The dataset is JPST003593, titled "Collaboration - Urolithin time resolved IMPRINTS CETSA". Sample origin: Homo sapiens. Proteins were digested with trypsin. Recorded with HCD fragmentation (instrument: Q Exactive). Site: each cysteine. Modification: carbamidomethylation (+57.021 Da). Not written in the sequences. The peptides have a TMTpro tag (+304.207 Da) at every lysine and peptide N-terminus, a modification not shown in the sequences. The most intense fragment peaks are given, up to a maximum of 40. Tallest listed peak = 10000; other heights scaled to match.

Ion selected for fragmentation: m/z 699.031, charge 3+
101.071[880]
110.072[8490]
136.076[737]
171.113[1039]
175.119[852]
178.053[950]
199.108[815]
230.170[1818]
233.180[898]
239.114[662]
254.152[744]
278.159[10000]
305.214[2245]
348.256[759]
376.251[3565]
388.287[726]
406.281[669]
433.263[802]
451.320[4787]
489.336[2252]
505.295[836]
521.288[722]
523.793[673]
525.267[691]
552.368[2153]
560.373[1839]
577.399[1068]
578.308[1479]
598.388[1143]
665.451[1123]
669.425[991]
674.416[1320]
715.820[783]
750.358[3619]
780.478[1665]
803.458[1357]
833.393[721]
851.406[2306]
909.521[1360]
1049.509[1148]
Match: ASN[+0.9840]GDTPTHEDLTK, almost certain
PTMs: deamidation on N3
Molecular formula: C76[13C]14H145N19[15N]4O33
Theoretical neutral mass: 2094.0726 Da
Matched intensity: 56%
Bond coverage: 10 of 13
Protein: Protein 4.1 (EPB41, P11171)
Stretches of unproven order: S2-N3, G4-D5, P7-T8
Fragment ions: imm(H) (110.072); internal TP-CO (171.113); internal TP (199.108); internal TH (239.114); intact tag (305.214); a1+ (348.256); b1+ (376.251); y1+ (451.320); y6++ (523.793); y2+ (552.368); b3+ (578.308); y3+ (665.451); b11++ (715.820); b5+ (750.358); y4+ (780.478); b6-H2O+ (833.393); b6+ (851.406); y5+ (909.521); b8+ (1049.509)